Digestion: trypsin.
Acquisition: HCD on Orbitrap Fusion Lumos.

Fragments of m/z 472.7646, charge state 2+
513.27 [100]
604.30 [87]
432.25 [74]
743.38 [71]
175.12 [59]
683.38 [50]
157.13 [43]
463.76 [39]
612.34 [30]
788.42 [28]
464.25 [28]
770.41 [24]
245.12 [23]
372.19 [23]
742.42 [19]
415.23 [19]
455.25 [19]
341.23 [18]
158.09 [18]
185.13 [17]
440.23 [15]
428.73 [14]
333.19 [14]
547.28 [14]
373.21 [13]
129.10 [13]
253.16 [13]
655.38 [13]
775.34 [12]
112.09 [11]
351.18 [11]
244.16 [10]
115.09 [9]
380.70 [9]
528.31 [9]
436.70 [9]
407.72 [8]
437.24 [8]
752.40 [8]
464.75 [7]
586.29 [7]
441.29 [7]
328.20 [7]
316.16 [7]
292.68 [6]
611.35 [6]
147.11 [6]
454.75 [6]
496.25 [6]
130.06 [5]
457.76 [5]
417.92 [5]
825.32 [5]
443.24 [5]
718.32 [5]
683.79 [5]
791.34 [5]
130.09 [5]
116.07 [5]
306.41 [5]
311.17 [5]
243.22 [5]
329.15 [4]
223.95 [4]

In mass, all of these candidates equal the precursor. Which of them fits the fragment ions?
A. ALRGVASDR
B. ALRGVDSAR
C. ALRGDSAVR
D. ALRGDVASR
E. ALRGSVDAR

Candidate D. Matched b and y ion counts: 10 for A, 10 for B, 10 for C, 13 for D and 9 for E.

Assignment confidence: 0.99
Annotation:
- 175.12: y1
- 333.19: y3
- 432.25: y4
- 547.28: y5
- 604.30: y6
- 380.70: y7++
- 437.24: y8++
- 185.13: b2
- 341.23: b3
- 513.27: b5
- 612.34: b6
- 683.38: b7
- 770.41: b8
- 158.09: y1-NH3
- 245.12: y2-NH3
- 316.16: y3-NH3
- 415.23: y4-NH3
- 586.29: y6-H2O
- 743.38: y7-NH3
- 372.19: y7-NH3++
- 428.73: y8-NH3++
- 496.25: b5-NH3
- 752.40: b8-H2O
- 157.13: a2
- 655.38: a7
- 742.42: a8
- 463.76: precursor-H2O++
- 464.25: precursor-NH3++
- 329.15: internal-RGD
- 112.09: imm R-NH3